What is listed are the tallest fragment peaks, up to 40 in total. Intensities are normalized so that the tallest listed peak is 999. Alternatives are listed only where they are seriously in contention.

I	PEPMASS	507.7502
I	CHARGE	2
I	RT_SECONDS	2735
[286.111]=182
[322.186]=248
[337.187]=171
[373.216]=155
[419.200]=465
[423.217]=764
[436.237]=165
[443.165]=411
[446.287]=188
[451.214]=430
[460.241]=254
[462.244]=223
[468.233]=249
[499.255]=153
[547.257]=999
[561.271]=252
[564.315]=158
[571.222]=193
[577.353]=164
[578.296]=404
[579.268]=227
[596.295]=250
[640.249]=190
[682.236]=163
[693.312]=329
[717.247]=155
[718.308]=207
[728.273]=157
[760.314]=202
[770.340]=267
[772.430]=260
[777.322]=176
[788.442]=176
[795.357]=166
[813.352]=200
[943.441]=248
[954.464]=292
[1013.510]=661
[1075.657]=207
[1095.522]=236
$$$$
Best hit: AILEQNFR, carrying an aluminium ion in place of three protons (+23.958 Da) at an undetermined site (90%)
Organism: Homo sapiens; Neutral mass: 1013.486 Da
Peak identities: {"547.257": "y4-NH3+", "423.217": "a4+", "419.200": "y3-NH3+", "451.214": "b4+", "693.312": "b6+", "561.271": "b5-H2O+", "322.186": "y2+", "943.441": "y7+", "579.268": "b5+", "813.352": "y6-NH3+", "436.237": "y3+"}

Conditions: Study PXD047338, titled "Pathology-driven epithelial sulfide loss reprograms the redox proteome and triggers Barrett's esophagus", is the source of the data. The sample was obtained from Homo sapiens. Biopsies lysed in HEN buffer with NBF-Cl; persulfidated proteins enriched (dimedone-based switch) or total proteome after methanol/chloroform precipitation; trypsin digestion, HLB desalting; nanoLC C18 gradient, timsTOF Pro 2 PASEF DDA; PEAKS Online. Sample details: material: esophageal biopsy. Digestion enzyme: trypsin. Acquisition instrument: timsTOF Pro 2.